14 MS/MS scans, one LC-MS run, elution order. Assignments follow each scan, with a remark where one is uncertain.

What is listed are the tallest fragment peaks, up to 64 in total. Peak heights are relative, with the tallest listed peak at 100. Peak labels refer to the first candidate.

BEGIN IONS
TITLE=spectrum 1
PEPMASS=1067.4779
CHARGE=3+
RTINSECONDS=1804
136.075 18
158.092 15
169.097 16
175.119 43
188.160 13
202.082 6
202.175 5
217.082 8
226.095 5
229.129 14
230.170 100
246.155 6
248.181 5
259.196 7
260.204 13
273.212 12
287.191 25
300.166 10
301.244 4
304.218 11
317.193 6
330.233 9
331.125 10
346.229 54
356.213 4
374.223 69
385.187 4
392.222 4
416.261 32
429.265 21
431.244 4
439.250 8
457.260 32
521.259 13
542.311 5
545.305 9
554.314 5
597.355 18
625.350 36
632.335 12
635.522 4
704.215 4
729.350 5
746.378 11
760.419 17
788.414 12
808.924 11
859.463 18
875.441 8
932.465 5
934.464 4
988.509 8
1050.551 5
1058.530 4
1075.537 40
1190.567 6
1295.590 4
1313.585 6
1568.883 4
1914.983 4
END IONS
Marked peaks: y1+ 175.119, y2+ 246.155, y3+ 317.193, y4+ 416.261, y5+ 545.305, y6+ 632.335, y7+ 746.378, y8+ 859.463, y9+ 988.509, y10+ 1075.537, y11+ 1190.567, y14++ 875.441, b1+ 287.191, b2+ 374.223, b3+ 521.259, y1-NH3+ 158.092, y2-NH3+ 229.129, y3-NH3+ 300.166, y7-NH3+ 729.350, y13-H2O++ 808.924, b2-H2O+ 356.213, b3-CH4SO+ 457.260, b4-CH4SO+ 554.314, b5-CH4SO+ 625.350, b6-CH4SO+ 788.414, a1+ 259.196, a2+ 346.229, PA internal 169.097, NS internal 202.082, SE internal 217.082, NSE internal 331.125, Y immonium 136.075, whole tag 230.170
Peptide call: (+229.16)-GSM(+15.99)PAYS(+79.97)GNNM(+15.99)DK(+229.16)SDSELNSEVAAR - 0.50; (+229.16)-GSM(+15.99)PAYSGNNM(+15.99)DK(+229.16)S(+79.97)DSELNSEVAAR - 0.25; (+229.16)-GSM(+15.99)PAY(+79.97)SGNNM(+15.99)DK(+229.16)SDSELNSEVAAR - 0.25
Same sequence; the site is what is uncertain.

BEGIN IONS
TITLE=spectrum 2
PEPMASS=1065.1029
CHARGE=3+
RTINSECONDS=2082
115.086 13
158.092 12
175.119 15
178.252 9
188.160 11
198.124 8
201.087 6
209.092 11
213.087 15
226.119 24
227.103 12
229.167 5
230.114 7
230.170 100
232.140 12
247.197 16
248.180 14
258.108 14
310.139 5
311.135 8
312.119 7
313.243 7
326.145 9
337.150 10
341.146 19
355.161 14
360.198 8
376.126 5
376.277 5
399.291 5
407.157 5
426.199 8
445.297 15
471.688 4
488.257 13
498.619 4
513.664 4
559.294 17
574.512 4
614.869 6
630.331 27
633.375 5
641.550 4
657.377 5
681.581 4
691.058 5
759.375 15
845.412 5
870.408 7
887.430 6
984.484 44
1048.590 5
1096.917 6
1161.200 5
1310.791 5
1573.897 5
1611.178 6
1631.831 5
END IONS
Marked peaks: y1+ 175.119, y2+ 232.140, y3+ 360.198, y5+ 488.257, y6+ 559.294, y7+ 630.331, y8+ 759.375, y9+ 887.430, y10+ 984.484, y1-NH3+ 158.092, y9-NH3+ 870.408, b2-H2O+ 227.103, EPQ-H2O internal 337.150, PDQ internal 341.146, EPQ internal 355.161, AEPQ internal 426.199, SK(+229.16)PD internal 657.377, whole tag 230.170
Peptide call: (+42.01)-TTES(+79.97)GSDS(+79.97)ESK(+229.16)PDQEAEPQEAAGAQGR - 0.05; (+42.01)-T(+79.97)TES(+79.97)GSDSESK(+229.16)PDQEAEPQEAAGAQGR - 0.05; (+42.01)-TT(+79.97)ESGSDS(+79.97)ESK(+229.16)PDQEAEPQEAAGAQGR - 0.05; (+42.01)-T(+79.97)TESGSDS(+79.97)ESK(+229.16)PDQEAEPQEAAGAQGR - 0.05
Same sequence; the site is what is uncertain.

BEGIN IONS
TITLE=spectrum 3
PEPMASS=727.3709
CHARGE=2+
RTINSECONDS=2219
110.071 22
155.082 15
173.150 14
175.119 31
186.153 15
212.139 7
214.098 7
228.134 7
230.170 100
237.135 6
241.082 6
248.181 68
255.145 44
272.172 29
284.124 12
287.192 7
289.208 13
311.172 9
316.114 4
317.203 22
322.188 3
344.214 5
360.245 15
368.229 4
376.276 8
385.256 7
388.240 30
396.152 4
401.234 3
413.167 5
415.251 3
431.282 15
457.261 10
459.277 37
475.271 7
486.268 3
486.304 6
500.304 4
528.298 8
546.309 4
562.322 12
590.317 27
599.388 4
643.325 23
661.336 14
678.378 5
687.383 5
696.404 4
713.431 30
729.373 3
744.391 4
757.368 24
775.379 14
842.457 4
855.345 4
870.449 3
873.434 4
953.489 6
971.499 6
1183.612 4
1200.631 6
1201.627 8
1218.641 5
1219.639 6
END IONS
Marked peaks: y1+ 175.119, y2+ 272.172, y3+ 385.256, y4+ 486.304, y5+ 599.388, y6+ 713.431, b1+ 317.203, b2+ 388.240, b6+ 855.345, y2-NH3+ 255.145, y3-NH3+ 368.229, y6-NH3+ 696.404, b3-H3PO4+ 457.261, b4-H3PO4+ 528.298, b5-H3PO4+ 643.325, b6-H3PO4+ 757.368, b7-H3PO4+ 870.449, b8-H3PO4+ 971.499, a1+ 289.208, a2+ 360.245, parent-H3PO4++ 678.378, whole tag 230.170
Peptide call: (+229.16)-SAS(+79.97)ADNLTLPR - 0.90

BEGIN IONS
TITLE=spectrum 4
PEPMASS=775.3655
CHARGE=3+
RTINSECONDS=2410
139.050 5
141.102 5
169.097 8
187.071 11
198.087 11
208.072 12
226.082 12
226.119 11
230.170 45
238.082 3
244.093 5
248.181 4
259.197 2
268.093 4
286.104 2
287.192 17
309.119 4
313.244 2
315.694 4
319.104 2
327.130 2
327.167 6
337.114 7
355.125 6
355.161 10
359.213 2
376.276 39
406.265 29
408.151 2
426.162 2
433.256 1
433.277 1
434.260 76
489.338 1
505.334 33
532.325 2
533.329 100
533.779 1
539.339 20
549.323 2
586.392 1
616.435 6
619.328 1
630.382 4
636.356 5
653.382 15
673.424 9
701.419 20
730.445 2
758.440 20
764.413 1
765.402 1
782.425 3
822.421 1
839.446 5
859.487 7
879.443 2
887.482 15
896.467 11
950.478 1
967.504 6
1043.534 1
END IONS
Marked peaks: y1+ 376.276, y2+ 539.339, y3+ 653.382, y4+ 782.425, y5+ 839.446, y6+ 896.467, y7+ 967.504, b1+ 287.192, b2+ 434.260, b3+ 533.329, b4+ 630.382, b5+ 701.419, b6+ 758.440, b7+ 887.482, y3-NH3+ 636.356, y4-H2O+ 764.413, y4-NH3+ 765.402, y5-NH3+ 822.421, y6-NH3+ 879.443, y7-NH3+ 950.478, b9-H3PO4+ 1043.534, a1+ 259.197, a2+ 406.265, a3+ 505.334, a5+ 673.424, a6+ 730.445, a7+ 859.487, PA-CO internal 141.102, PA internal 169.097, GE internal 187.071, EN-H2O internal 226.082, PAG internal 226.119, EN internal 244.093, PAGE internal 355.161, whole tag 230.170
Peptide call: (+229.16)-GFVPAGES(+79.97)SSEAGGENYK(+229.16) - 0.45; (+229.16)-GFVPAGESS(+79.97)SEAGGENYK(+229.16) - 0.40; (+229.16)-GFVPAGESSS(+79.97)EAGGENYK(+229.16) - 0.15
Same sequence; the site is what is uncertain.

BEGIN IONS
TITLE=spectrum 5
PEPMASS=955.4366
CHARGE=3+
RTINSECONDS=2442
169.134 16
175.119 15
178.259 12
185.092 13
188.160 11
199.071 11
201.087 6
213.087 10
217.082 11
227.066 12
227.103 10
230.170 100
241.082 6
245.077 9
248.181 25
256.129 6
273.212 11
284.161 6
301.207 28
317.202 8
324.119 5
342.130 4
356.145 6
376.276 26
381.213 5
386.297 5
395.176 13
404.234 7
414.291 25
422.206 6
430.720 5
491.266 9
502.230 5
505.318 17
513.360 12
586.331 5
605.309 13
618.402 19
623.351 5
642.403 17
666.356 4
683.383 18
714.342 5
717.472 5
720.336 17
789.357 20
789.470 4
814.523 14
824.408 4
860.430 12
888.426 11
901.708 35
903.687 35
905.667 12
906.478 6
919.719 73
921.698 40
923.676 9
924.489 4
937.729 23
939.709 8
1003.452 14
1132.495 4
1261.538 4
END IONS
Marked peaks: y1+ 376.276, y2+ 505.318, y3+ 618.402, y4+ 717.472, y5+ 814.523, b1+ 317.202, b2+ 404.234, b3+ 491.266, b4+ 605.309, b5+ 720.336, b6-H3PO4+ 789.357, b7-H3PO4+ 888.426, b8-H3PO4+ 1003.452, b9-H3PO4+ 1132.495, b10-H3PO4+ 1261.538, SPV internal 284.161, whole tag 230.170
Peptide call: (+229.16)-SSSNDS(+79.97)VDEETAESDTSPVLEK(+229.16) - 0.99

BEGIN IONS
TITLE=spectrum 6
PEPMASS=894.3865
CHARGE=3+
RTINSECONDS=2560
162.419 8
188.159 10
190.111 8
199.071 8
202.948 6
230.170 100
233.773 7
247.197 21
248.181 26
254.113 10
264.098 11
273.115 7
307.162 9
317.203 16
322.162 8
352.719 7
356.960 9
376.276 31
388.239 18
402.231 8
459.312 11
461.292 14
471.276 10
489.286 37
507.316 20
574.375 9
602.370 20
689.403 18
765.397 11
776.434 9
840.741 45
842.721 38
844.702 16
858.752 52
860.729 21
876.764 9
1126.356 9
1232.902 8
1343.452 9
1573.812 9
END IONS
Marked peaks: y1+ 376.276, y2+ 507.316, y4+ 765.397, b1+ 317.203, b2+ 388.239, b3+ 489.286, b4+ 602.370, b5+ 689.403, b6+ 776.434, b3-H2O+ 471.276, a3+ 461.292, a4+ 574.375, whole tag 230.170
Peptide call: (+229.16)-SATLSST(+79.97)ES(+79.97)TASEM(+15.99)QEEMK(+229.16) - 0.25; (+229.16)-SATLSST(+79.97)ESTAS(+79.97)EM(+15.99)QEEMK(+229.16) - 0.25; (+229.16)-SATLSST(+79.97)EST(+79.97)ASEM(+15.99)QEEMK(+229.16) - 0.15; (+229.16)-SATLSSTES(+79.97)TAS(+79.97)EM(+15.99)QEEMK(+229.16) - 0.10
Same sequence; the site is what is uncertain.

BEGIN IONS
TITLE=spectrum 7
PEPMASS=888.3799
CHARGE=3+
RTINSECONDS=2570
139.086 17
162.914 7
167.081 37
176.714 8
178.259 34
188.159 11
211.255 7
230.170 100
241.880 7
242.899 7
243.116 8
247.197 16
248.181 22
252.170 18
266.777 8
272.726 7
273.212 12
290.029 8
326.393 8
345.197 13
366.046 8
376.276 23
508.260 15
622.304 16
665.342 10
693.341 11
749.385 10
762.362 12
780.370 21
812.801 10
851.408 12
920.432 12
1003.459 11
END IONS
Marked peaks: y1+ 376.276, y4+ 749.385, b1+ 345.197, b2+ 508.260, b3+ 622.304, b4+ 693.341, b5+ 780.370, b6+ 851.408, b5-H2O+ 762.362, b7-H3PO4+ 920.432, a4+ 665.342, whole tag 230.170
Peptide call: (+229.16)-DYNASAS(+79.97)TIS(+79.97)PPSSM(+15.99)EEDK(+229.16) - 0.40; (+229.16)-DYNASAST(+79.97)IS(+79.97)PPSSM(+15.99)EEDK(+229.16) - 0.10; (+229.16)-DYNASASTIS(+79.97)PPS(+79.97)SM(+15.99)EEDK(+229.16) - 0.10; (+229.16)-DYNASAS(+79.97)TISPPS(+79.97)SM(+15.99)EEDK(+229.16) - 0.10
Same sequence; the site is what is uncertain.

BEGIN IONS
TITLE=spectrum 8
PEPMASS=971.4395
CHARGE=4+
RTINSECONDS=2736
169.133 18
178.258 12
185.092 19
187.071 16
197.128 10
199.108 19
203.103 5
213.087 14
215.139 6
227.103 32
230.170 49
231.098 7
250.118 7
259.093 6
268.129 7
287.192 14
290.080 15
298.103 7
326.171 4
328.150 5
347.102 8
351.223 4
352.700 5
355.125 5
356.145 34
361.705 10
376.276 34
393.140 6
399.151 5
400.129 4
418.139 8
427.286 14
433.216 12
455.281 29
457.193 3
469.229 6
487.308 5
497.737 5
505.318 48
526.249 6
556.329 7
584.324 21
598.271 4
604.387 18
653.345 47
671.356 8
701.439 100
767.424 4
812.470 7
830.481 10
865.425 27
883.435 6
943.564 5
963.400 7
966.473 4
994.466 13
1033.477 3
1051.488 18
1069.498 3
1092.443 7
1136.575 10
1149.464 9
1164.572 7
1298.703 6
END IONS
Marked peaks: y1+ 376.276, y2+ 505.318, y3+ 604.387, y4+ 701.439, y4++ 351.223, y5+ 830.481, y6+ 943.564, y9+ 1298.703, b1+ 287.192, b3+ 455.281, b4+ 584.324, b7+ 963.400, b8+ 1092.443, b9+ 1149.464, y2-H2O+ 487.308, y5-H2O+ 812.470, b5-H3PO4+ 653.345, b7-H3PO4+ 865.425, b8-H3PO4+ 994.466, b9-H3PO4+ 1051.488, b10-H3PO4+ 1164.572, a3+ 427.286, a4+ 556.329, PV-CO internal 169.133, PD-CO internal 185.092, EG internal 187.071, PV internal 197.128, TP internal 199.108, TT internal 203.103, PD internal 213.087, IT internal 215.139, PE internal 227.103, TE internal 231.098, EE internal 259.093, EC(+57.02) internal 290.080, EPV internal 326.171, TPE internal 328.150, GEC(+57.02) internal 347.102, PEE internal 356.145, PDEG internal 399.151, C(+57.02)EQ-H2O internal 400.129, C(+57.02)EQ internal 418.139, TPEE internal 457.193, PEEL internal 469.229, PEELE internal 598.271, whole tag 230.170
Peptide call: (+229.16)-GPAES(+79.97)PDEGITTTEGEGEC(+57.02)EQTPEELEPVEK(+229.16) - 0.99
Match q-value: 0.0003

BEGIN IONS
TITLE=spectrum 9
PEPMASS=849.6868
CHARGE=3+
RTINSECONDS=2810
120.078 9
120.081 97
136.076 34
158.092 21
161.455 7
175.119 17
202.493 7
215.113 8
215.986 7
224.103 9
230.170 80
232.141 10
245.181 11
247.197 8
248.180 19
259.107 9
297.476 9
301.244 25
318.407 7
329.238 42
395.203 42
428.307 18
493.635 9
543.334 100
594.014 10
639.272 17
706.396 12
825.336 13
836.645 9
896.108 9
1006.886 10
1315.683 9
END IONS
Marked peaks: y1+ 175.119, y2+ 232.141, y3+ 395.203, y5+ 639.272, y7+ 825.336, b1+ 329.238, b2+ 428.307, b3+ 543.334, b4+ 706.396, y1-NH3+ 158.092, y2-NH3+ 215.113, a1+ 301.244, F immonium 120.081, Y immonium 136.076, whole tag 230.170
Peptide call: (+229.16)-VVDYS(+79.97)QFQESDDADEDYGR - 0.60; (+229.16)-VVDYSQFQES(+79.97)DDADEDYGR - 0.40
Same sequence; the site is what is uncertain.

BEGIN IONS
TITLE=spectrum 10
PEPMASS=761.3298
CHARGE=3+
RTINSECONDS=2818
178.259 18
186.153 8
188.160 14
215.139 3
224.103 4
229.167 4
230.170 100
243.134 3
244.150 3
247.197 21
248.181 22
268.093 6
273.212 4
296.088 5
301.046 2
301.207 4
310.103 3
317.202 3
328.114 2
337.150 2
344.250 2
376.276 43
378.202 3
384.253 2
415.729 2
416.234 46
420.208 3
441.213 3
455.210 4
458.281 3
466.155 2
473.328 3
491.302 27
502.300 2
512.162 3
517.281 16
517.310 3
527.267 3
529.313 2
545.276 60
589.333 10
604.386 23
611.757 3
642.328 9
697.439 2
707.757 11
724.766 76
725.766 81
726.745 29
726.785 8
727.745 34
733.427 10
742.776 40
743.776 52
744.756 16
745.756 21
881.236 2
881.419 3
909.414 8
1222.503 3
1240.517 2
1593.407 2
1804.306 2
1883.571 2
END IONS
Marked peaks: y1+ 376.276, y2+ 491.302, y3+ 604.386, y4+ 733.427, b1+ 301.207, b2+ 416.234, b3+ 545.276, b4+ 642.328, b3-H2O+ 527.267, a1+ 273.212, a3+ 517.281, whole tag 230.170
Peptide call: (+229.16)-ADEPS(+79.97)SEES(+79.97)DLEIDK(+229.16) - 0.45; (+229.16)-ADEPSS(+79.97)EES(+79.97)DLEIDK(+229.16) - 0.30; (+229.16)-ADEPS(+79.97)S(+79.97)EESDLEIDK(+229.16) - 0.20
Same sequence; the site is what is uncertain.

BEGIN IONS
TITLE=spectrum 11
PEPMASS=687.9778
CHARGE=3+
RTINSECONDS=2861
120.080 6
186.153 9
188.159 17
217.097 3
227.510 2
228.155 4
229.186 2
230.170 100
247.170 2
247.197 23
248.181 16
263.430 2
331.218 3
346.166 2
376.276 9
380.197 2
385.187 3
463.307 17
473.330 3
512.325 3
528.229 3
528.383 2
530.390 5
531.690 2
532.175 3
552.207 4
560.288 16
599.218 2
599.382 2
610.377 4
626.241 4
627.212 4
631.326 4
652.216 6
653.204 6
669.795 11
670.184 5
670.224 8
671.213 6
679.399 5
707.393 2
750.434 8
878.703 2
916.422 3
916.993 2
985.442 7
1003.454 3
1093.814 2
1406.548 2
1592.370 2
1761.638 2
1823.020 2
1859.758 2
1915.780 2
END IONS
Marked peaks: y1+ 376.276, y2+ 463.307, y3+ 610.377, b1+ 331.218, b3+ 560.288, b4+ 631.326, y4-H3PO4+ 679.399, y5-H3PO4+ 750.434, b7-H3PO4+ 916.422, b8-H3PO4+ 1003.454, F immonium 120.080, whole tag 230.170
Peptide call: (+229.16)-TNDAS(+79.97)SESIAS(+79.97)FSK(+229.16) - 0.45; (+229.16)-TNDASS(+79.97)ESIAS(+79.97)FSK(+229.16) - 0.35; (+229.16)-TNDASSES(+79.97)IAS(+79.97)FSK(+229.16) - 0.15
Same sequence; the site is what is uncertain.

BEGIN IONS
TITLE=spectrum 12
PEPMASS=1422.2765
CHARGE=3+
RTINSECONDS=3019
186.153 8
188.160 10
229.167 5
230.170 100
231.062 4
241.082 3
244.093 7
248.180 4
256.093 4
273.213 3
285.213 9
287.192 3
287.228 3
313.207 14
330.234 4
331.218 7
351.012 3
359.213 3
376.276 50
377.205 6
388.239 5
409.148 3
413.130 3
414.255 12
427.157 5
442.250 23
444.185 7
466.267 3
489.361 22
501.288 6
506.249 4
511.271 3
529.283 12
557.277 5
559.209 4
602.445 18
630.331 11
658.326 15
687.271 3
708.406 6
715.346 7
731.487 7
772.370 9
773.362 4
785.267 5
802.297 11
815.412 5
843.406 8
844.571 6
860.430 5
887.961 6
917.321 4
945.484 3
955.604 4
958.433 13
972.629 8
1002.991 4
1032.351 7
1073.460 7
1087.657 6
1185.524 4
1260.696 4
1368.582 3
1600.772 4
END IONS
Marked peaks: y1+ 376.276, y2+ 489.361, y3+ 602.445, y4+ 731.487, y5+ 844.571, y6+ 972.629, y7+ 1087.657, y10++ 708.406, b1+ 377.205, b2+ 506.249, b4+ 802.297, y6-NH3+ 955.604, b2-CH4SO+ 442.250, EGG internal 244.093, DRGD internal 444.185, whole tag 230.170
Peptide call: (+229.16)-M(+15.99)ES(+79.97)EGGADDSAEEGDLLDDDDNEDRGDDQLELIK(+229.16) - 0.80; (+229.16)-M(+15.99)ESEGGADDS(+79.97)AEEGDLLDDDDNEDRGDDQLELIK(+229.16) - 0.10
Same sequence; the site is what is uncertain.

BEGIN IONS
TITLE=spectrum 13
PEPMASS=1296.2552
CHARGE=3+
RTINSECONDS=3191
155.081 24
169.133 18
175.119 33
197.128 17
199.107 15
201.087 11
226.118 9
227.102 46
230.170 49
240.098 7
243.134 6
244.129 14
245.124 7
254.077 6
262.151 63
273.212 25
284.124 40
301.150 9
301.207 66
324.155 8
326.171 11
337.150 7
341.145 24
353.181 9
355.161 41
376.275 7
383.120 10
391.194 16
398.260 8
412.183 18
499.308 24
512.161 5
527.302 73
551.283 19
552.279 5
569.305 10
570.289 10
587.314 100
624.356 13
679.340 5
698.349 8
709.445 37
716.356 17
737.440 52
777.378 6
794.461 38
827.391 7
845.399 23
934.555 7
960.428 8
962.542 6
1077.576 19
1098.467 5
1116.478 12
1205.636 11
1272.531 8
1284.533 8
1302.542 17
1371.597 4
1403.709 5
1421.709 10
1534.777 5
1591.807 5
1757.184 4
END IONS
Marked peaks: y1+ 175.119, y2+ 262.151, y3+ 391.194, y5+ 587.314, y6+ 716.356, y7+ 845.399, y8+ 960.428, b1+ 301.207, b2+ 398.260, b3+ 527.302, b4+ 624.356, b5+ 737.440, b6+ 794.461, b8+ 962.542, b9+ 1077.576, b10+ 1205.636, b12+ 1421.709, b14+ 1591.807, y2-NH3+ 245.124, y5-H2O+ 569.305, y5-NH3+ 570.289, y6-H2O+ 698.349, y7-H2O+ 827.391, y10-H3PO4+ 1116.478, y12-H3PO4+ 1302.542, b12-H2O+ 1403.709, a1+ 273.212, a3+ 499.308, a5+ 709.445, a8+ 934.555, GP internal 155.081, PV-CO internal 169.133, PV internal 197.128, PE-CO internal 199.107, EA internal 201.087, GPA internal 226.118, PE internal 227.102, EL internal 243.134, PAD internal 284.124, PEP internal 324.155, EPV internal 326.171, PEQ-H2O internal 337.150, GPAD internal 341.145, PEQ internal 355.161, PADQ internal 412.183, PLGPAD internal 551.283, whole tag 230.170
Peptide call: (+229.16)-APEPLGPADQSELGPEQLEAEVGES(+79.97)SDEEPVESR - 0.50; (+229.16)-APEPLGPADQSELGPEQLEAEVGESS(+79.97)DEEPVESR - 0.45
Same sequence; the site is what is uncertain.

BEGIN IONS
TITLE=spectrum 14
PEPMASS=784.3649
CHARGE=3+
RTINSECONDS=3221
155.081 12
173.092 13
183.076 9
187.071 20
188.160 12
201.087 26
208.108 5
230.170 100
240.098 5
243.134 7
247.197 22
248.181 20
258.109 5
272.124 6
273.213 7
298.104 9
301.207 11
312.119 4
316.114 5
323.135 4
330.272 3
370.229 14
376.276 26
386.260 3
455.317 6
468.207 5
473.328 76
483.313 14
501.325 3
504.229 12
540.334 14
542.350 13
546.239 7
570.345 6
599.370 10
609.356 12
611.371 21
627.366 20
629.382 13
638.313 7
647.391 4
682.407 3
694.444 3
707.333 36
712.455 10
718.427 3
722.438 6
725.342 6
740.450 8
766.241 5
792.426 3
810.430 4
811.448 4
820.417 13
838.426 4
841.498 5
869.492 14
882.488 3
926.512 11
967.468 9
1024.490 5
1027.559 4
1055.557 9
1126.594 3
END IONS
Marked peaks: y1+ 376.276, y2+ 473.328, b1+ 301.207, b2+ 468.207, b4+ 638.313, b5+ 725.342, b6+ 838.426, b7+ 967.468, b8+ 1024.490, y2-H2O+ 455.317, y3-H3PO4+ 542.350, y4-H3PO4+ 629.382, b2-H3PO4+ 370.229, b3-H3PO4+ 483.313, b4-H3PO4+ 540.334, b5-H3PO4+ 627.366, b5-H2O+ 707.333, b6-H3PO4+ 740.450, b6-H2O+ 820.417, b7-H3PO4+ 869.492, b8-H3PO4+ 926.512, b9-H3PO4+ 1055.557, b10-H3PO4+ 1126.594, a1+ 273.213, a6+ 810.430, EA-CO internal 173.092, EA-H2O internal 183.076, EG internal 187.071, EA internal 201.087, GEA-H2O internal 240.098, LE internal 243.134, GEA internal 258.109, AEA internal 272.124, EGE-H2O internal 298.104, EGE internal 316.114, whole tag 230.170
Peptide call: (+229.16)-AS(+79.97)LGSLEGEAEAEASS(+79.97)PK(+229.16) - 0.95

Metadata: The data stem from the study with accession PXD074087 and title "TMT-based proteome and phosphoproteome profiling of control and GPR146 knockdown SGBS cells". The sample was sourced from Homo sapiens. Urea lysis, TCEP/chloroacetamide, Lys-C/trypsin digestion, HLB desalting; TiO2 phosphopeptide enrichment; TMT6plex labelling, pooling, high-pH RP fractionation; nLC1000 with 50 cm EasySpray C18, 70 min gradient, Orbitrap Fusion Lumos DDA positive mode, HCD. Digest: trypsin. Recorded with HCD fragmentation (instrument: Orbitrap Fusion Lumos).